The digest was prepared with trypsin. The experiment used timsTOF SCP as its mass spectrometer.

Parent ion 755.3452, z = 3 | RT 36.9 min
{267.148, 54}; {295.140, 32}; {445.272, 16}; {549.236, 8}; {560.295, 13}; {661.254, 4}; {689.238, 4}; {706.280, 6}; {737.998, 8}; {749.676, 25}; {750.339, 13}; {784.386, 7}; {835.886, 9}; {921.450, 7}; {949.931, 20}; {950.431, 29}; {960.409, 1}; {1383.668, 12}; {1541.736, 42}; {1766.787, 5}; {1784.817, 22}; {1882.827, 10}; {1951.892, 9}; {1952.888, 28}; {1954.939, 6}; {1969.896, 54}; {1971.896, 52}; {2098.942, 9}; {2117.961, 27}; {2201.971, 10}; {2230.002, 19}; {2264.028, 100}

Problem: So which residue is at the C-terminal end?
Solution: Lysine [K].

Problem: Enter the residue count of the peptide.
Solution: 19 amino acid residues.

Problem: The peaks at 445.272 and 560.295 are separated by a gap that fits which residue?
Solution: Between the peaks lies a gap of 115.023, matching aspartate (D), for which the residue mass is 115.027.

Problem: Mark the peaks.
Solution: 445.272 -> y(4) | 560.295 -> y(5) +D | 784.386 -> y(7) +SH | 921.450 -> y(8) +H | 1383.668 -> y(11) +LYW | 1541.736 -> y(13) +GT | 835.886 -> y(14)^2 +E | 1784.817 -> y(15) +N | 949.931 -> y(16)^2 +N | 1969.896 -> y(17) +A | 295.140 -> b(2) +FF | 1766.787 -> y(15)-H2O | 1951.892 -> y(17)-H2O | 1952.888 -> y(17)-NH3 | 2098.942 -> y(18)-H2O | 706.280 -> b(6)-NH3 | 267.148 -> a(2) | 749.676 -> parent-NH3^3 | 2264.028 -> parent | 950.431 -> y(16)^2 iso1

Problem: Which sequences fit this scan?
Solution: FFANNEGTLYWHSHDGLQK, almost certain